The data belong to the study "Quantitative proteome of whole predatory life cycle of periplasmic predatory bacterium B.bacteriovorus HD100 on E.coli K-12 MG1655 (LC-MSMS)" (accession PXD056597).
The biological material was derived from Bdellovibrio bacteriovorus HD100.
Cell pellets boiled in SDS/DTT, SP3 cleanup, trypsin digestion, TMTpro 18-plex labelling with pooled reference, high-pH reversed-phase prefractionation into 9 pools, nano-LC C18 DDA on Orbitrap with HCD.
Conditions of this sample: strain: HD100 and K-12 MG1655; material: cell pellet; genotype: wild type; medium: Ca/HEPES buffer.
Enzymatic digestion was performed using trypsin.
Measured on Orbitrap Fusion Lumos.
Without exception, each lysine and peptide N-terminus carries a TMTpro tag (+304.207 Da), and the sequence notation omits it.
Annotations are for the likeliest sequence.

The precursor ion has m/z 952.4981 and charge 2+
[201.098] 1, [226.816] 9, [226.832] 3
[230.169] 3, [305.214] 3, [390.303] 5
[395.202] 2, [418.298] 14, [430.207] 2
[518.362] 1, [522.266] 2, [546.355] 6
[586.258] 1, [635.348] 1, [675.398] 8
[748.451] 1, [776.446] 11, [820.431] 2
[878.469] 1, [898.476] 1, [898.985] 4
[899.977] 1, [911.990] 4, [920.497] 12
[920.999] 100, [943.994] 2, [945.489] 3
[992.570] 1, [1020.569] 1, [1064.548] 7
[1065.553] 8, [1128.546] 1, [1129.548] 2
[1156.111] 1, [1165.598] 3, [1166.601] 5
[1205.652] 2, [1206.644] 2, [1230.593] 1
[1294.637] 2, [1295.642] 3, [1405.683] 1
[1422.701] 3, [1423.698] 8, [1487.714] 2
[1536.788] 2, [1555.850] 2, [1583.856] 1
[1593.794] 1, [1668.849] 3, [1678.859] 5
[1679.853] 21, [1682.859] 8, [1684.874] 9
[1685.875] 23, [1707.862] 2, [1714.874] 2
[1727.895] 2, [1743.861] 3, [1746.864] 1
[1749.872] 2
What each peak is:
  586.258 y_4
  1128.546 y_9
  418.298 b_1
  546.355 b_2
  675.398 b_3
  776.446 b_4
  1020.569 b_6
  1205.652 b_8
  522.266 y_4-CH4SO
  635.348 y_5-CH4SO
  820.431 y_7-CH4SO
  1064.548 y_9-CH4SO
  1165.598 y_10-CH4SO
  1294.637 y_11-CH4SO
  1422.701 y_12-CH4SO
  390.303 a_1
  518.362 a_2
  748.451 a_4
  992.570 a_6
  920.497 parent-CH4SO^2+
  943.994 parent-NH3^2+
  305.214 intact tag
  1065.553 y_9-CH4SO 13C
Possible peptides: {"LQETPFGQLTYM[Oxidation]R": 0.99}
PTMs: oxidation on M12; Molecular formula: C79[13C]7H135N19[15N]2O25S; Theoretical neutral mass: 1902.9834 Da; Mass error: -0.9 ppm; Explained intensity: 28%; Cleavages seen: 7 of 12; From protein: Elongation factor G 2 (fusA2, Q6MP77); Taxon: Bdellovibrio bacteriovorus